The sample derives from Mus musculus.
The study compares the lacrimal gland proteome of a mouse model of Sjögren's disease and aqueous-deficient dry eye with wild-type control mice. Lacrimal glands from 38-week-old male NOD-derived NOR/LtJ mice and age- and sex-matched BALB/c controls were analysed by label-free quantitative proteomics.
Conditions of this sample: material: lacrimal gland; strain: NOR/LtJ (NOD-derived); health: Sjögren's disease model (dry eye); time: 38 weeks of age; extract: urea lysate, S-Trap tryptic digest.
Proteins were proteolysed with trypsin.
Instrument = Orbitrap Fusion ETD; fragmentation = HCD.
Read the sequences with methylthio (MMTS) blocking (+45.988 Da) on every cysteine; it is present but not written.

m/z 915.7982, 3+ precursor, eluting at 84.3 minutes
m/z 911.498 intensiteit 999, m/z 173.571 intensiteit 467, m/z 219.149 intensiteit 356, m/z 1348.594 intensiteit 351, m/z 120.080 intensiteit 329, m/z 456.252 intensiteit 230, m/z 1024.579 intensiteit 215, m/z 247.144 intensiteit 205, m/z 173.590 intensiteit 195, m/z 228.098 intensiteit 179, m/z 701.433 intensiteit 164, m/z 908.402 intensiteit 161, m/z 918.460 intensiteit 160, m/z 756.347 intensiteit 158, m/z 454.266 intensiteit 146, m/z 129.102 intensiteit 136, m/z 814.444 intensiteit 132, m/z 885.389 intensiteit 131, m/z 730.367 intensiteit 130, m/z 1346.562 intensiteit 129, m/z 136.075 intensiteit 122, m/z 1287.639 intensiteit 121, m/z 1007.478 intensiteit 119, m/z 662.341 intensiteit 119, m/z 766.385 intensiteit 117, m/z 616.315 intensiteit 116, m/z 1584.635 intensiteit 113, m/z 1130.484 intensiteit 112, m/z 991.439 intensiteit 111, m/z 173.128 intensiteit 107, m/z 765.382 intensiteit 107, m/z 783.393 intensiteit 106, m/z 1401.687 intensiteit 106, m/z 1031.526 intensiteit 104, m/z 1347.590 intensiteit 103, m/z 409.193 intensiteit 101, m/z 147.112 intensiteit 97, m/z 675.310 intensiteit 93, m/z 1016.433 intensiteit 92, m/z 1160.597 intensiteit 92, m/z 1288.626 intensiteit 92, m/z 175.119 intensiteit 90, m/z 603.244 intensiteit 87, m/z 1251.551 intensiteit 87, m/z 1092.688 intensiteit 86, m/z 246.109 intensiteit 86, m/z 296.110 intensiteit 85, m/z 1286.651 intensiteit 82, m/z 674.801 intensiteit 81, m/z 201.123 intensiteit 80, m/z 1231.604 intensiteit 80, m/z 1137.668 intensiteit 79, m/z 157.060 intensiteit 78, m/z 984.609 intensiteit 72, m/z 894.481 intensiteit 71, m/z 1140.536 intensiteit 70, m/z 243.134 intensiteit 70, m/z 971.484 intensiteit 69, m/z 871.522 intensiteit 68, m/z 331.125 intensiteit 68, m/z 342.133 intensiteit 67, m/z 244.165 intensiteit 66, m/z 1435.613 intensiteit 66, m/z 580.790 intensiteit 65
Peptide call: KDGSASGTTLLEALDCILPPTRPTDK
Confidence: 90%
Modifications: only the fixed ones
Molecular formula: C116H197N31O41S2
Calculated mass: 2744.3725 Da
Matched intensity: 36%
Backbone bonds with an ion: 11 of 25
Protein: Elongation factor 1-alpha 1 (Eef1a1, P10126)
Observed mass: 2744.373 Da
Residues the ladder does not order: K1-L10, P20-D25
Matched peaks:
129.102,y1-H2O
147.112,y1
228.098,int(SAS-H2O)
246.109,int(SAS)
331.125,int(DGSA)
456.252,y8^2
580.790,b12^2
616.315,b13^2
730.367,b15^2
814.444,y7
894.481,y8-NH3
911.498,y8
918.460,b10
1024.579,y9
1031.526,b11
1137.668,y10
1160.597,b12
1231.604,b13
1286.651,y11
1401.687,y12